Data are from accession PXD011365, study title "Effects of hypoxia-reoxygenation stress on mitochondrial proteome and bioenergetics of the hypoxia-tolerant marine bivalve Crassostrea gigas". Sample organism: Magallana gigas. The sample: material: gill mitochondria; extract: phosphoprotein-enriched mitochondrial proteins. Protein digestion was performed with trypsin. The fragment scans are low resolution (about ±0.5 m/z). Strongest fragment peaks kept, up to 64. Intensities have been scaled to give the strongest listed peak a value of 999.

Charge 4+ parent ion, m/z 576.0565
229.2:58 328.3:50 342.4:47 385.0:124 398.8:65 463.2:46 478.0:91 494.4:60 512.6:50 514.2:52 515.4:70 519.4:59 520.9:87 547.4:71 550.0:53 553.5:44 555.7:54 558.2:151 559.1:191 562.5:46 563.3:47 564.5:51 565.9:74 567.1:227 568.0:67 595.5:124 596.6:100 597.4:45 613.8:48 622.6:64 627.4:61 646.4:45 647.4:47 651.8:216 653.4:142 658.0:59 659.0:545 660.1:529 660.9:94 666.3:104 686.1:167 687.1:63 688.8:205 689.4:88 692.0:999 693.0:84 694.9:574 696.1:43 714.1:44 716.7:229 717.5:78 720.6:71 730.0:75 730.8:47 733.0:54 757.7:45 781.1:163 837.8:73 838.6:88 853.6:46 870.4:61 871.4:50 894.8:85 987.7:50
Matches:
* LDVWLNELETFSTKHDLIK (confidence 98%)
PTMs: none
Formula: C106H165N25O32
Mass error: -3.6 ppm
Share of listed intensity explained: 36%
Precursor neutral mass: 2300.197 Da
Residues the ladder does not order: L1-D2, L8-E9, T10-K19
Ion assignments:
y17+++	692.0
y16+++	659.0
y12++	716.7
y14+++	559.1
y13++	781.1
y10++	595.5
y12+++	478.0
y15++	894.8
b5	627.4
b7	870.4
b2	229.2
b4	514.2
y16++	987.7
b3	328.3